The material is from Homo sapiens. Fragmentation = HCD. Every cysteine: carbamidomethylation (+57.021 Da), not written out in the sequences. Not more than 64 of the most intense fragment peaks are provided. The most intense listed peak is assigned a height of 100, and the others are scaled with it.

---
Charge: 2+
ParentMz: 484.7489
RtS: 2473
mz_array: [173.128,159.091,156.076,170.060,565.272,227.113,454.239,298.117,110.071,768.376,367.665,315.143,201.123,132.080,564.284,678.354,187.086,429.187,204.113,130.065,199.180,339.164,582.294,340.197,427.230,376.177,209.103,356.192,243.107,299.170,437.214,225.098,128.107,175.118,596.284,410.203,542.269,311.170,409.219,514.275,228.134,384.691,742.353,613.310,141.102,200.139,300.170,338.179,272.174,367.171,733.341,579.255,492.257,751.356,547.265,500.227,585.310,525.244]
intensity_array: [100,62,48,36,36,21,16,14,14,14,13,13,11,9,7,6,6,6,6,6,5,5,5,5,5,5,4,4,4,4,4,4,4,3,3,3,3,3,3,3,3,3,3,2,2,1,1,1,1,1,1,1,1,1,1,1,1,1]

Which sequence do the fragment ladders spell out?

Taking the precursor at m/z 484.7489 with its charge of 2+, we get a neutral mass of 967.483 Da.

y series, C-terminal end first, starting from the mass of water plus a proton (19.018):
y1 156.076: +137.058 = H
y2 227.113: +71.037 = A
y3 340.197: +113.084 = L/I
y4 454.239: +114.042 = N
y5 582.294: +128.055 = Q
y6 768.376: +186.082 = W
End of the y ladder to MH+: 200.11 = a gap (could be L/I + S, or T + V, in either order)

These singly charged ions give only part of the sequence: <200.11>WQNLAH. L stands for leucine or isoleucine, which have the same mass.

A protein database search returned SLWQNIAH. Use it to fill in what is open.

200.11 = SL (calculated 200.116)
Peptide mass: 967.488 Da (calculated).

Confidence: 99%
Peak assignments:
  110.071 imm. H
  156.076 y1
  159.091 imm. W
  173.128 a2
  200.139 int(NI-CO)
  201.123 b2
  209.103 y2-H2O
  227.113 y2
  228.134 int(NI)
  243.107 int(QN)
  272.174 int(LW-CO)
  299.170 int(NIA)
  300.170 int(LW)
  315.143 int(WQ)
  340.197 y3
  356.192 int(QNI)
  376.177 y6-NH3 2+
  384.691 y6 2+
  427.230 int(QNIA)
  429.187 int(WQN)
  437.214 y4-NH3
  454.239 y4
  542.269 int(LWQN)
  565.272 y5-NH3
  582.294 y5
  751.356 y6-NH3
  768.376 y6